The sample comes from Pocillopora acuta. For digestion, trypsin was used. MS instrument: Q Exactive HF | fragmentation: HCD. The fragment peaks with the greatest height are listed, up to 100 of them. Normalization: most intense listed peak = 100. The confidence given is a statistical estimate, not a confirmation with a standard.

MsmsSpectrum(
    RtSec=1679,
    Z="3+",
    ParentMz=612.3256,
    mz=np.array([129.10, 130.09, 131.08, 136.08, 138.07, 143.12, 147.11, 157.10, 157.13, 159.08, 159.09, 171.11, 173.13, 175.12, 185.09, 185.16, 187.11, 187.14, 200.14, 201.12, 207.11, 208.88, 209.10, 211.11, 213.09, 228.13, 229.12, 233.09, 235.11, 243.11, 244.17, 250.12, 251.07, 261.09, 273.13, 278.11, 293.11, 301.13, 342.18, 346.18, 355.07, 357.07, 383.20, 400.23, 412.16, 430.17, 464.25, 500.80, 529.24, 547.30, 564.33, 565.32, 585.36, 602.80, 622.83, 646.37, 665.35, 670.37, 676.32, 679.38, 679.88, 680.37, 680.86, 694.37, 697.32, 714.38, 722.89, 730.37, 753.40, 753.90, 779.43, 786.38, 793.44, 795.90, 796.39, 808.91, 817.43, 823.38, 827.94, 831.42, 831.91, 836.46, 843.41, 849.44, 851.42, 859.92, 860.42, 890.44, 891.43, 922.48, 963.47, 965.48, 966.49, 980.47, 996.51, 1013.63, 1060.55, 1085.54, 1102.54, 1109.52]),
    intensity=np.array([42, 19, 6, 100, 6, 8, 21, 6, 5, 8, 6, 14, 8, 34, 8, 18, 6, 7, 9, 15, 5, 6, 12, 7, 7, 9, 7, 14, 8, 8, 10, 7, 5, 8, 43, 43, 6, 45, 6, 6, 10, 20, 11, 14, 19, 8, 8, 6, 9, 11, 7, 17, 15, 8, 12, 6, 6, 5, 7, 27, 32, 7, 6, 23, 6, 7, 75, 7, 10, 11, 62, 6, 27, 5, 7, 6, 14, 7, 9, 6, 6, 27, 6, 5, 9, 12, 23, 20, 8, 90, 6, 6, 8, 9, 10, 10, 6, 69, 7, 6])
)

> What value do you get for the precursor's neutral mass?
1833.955 Da, calculated as (m/z − 1.00728) × 3.

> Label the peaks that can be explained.
175.12 y1, 500.80 y8++, 565.32 y9++, 622.83 y10++, 679.38 y11++, 722.89 y12++, 779.43 y13++, 836.46 y14++, 278.11 b2, 200.14 y3-NH3++, 670.37 y11-H2O++, 714.38 y12-NH3++, 827.94 y14-NH3++, 261.09 b2-NH3, 250.12 a2, 136.08 imm Y, 679.88 y11++ iso1

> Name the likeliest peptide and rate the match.
1) YNISLDEERDLALKR (confidence 0.99)

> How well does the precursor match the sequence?
Theoretical m/z 612.3268; mass error -1.9 ppm.